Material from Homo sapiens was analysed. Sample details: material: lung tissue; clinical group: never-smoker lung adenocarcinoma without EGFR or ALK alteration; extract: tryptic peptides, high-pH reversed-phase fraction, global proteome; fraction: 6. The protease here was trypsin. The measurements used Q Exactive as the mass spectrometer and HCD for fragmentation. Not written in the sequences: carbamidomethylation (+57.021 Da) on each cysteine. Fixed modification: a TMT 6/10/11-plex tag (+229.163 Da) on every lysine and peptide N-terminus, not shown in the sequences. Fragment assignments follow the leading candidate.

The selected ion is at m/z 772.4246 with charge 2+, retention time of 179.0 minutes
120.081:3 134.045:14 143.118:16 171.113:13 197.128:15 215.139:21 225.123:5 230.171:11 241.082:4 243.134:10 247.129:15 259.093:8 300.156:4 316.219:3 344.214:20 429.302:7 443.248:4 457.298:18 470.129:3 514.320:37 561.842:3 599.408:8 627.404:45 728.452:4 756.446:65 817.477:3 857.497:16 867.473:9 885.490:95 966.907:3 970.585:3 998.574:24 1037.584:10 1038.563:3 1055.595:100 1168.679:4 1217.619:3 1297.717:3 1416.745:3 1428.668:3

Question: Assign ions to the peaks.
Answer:
y1: 134.045
y2: 247.129
b1: 344.214
b2: 457.298
b3: 514.320
b4: 627.404
b5: 756.446
b6: 885.490
b7: 998.574
b8: 1055.595
b9: 1168.679
b10: 1297.717
b6-H2O: 867.473
b8-H2O: 1037.584
b8-NH3: 1038.563
a1: 316.219
a2: 429.302
a4: 599.408
a5: 728.452
a6: 857.497
a7: 970.585
internal LG-CO: 143.118
internal LG: 171.113
internal LE-CO: 215.139
internal LE-H2O: 225.123
internal EE-H2O: 241.082
internal LE: 243.134
internal EE: 259.093
internal GLE: 300.156
intact tag: 230.171

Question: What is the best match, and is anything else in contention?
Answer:
1) NLGLEELGIELD - high, 99%